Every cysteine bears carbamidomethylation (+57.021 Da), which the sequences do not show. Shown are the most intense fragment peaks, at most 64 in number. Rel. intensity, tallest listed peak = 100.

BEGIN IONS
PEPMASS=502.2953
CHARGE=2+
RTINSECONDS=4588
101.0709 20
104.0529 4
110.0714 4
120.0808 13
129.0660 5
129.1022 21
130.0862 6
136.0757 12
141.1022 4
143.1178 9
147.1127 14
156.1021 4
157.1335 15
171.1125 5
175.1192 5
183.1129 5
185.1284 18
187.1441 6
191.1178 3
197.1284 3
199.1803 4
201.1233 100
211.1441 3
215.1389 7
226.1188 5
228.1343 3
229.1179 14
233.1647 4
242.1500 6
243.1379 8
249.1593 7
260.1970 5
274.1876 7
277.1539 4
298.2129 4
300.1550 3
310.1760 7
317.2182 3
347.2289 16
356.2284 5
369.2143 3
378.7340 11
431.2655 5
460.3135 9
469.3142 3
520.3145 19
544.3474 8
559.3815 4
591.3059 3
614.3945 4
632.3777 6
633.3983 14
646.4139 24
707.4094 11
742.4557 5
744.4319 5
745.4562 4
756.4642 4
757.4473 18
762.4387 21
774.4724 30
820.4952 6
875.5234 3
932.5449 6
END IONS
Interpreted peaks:
  101.0709 a2
  129.0660 b2
  129.1022 y1-H2O
  130.0862 y1-NH3
  136.0757 immonium Y
  147.1127 y1
  242.1500 b3
  300.1550 GLE internal
  310.1760 y2
  520.3145 y4
  633.3983 y5
  744.4319 y6-H2O
  762.4387 y6
  875.5234 y7
  932.5449 y8
Peptide call: AGLELPLYK
Conf.: 99%
Other contenders: -
PTMs: none
Formula: C48H78N10O13
Error: +1.1 ppm
Intensity explained: 26%
Cleavages seen: 7 of 8
Observed mass: 1002.576 Da
Likely also present: DIQSVISLK, 2+, precursor 501.79. Ions: b2 229.1179, y2 260.1970, y3 347.2289, y4 460.3135, y5 559.3815, y6 646.4139, y7 774.4724

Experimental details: Proteolytic enzyme: trypsin. Which instrument and fragmentation? Orbitrap Exploris 480 and HCD.